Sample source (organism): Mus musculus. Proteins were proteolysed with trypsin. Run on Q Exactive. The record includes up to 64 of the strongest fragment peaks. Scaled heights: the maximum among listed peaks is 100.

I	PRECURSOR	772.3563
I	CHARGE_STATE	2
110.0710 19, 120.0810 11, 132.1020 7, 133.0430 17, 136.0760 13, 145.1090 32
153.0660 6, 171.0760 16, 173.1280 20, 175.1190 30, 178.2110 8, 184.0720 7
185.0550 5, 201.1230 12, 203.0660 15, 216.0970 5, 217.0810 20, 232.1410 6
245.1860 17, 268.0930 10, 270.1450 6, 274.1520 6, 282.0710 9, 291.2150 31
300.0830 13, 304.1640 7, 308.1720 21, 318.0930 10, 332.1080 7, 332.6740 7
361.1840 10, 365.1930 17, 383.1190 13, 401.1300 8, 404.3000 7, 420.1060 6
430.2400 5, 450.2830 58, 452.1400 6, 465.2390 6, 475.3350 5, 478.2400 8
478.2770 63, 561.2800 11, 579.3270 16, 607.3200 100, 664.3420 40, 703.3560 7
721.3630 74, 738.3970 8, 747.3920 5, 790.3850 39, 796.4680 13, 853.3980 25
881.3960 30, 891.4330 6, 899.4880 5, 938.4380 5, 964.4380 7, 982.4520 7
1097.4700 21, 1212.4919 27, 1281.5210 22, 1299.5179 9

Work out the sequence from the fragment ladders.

The precursor ion at m/z 772.3563 carries charge 2+, so its neutral mass is 1542.698 Da.

Reading from the N-terminal end, the b series starts at a proton (1.007):
b1 308.1720: +307.1647 = Y with the terminal +144.10
b2 365.1930: +57.0210 = G
b3 478.2770: +113.0840 = L/I
b4 607.3200: +129.0430 = E
b5 664.3420: +57.0220 = G
b6 721.3630: +57.0210 = G
b7 881.3960: +160.0330 = C(+57.02)
b8 982.4520: +101.0560 = T
b9 1097.4700: +115.0180 = D
b10 1212.4919: +115.0219 = D
b11 1299.5179: +87.0260 = S
Taking water and the last b ion from MH+ leaves 226.18 = a gap consistent with L/I + L/I

These steps get as far as [+144.1021]-YGLEGGC[+57.0215]TDDS(226.18 Da), leaving the gaps open. Mass does not tell L from I, so L stands for either.

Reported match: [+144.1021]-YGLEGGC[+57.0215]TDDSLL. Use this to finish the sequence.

226.18 Da is LL, whose residues add up to 226.168.
Total: 1542.699 Da calculated, 1542.698 Da from the precursor.

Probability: 99%
Peak labels: {"132.1020": "y1 +L", "245.1860": "y2 +L", "308.1720": "b1 +[+144.1021]-Y", "365.1930": "b2 +G", "478.2770": "b3 +L", "607.3200": "b4 +E", "664.3420": "b5 +G", "721.3630": "b6 +G", "881.3960": "b7 +C[+57.0215]", "982.4520": "b8 +T", "1097.4700": "b9 +D", "1212.4919": "b10 +D", "1299.5179": "b11 +S", "703.3560": "b6-H2O", "964.4380": "b8-H2O", "1281.5210": "b11-H2O", "450.2830": "a3", "579.3270": "a4", "853.3980": "a7", "173.1280": "int(SL-CO)", "185.0550": "int(DS-H2O)", "201.1230": "int(SL)", "203.0660": "int(DS)", "217.0810": "int(TD)", "300.0830": "int(DDS-H2O)", "318.0930": "int(DDS)", "332.1080": "int(TDD)", "133.0430": "imm C(cam)", "136.0760": "imm Y", "145.1090": "intact tag"}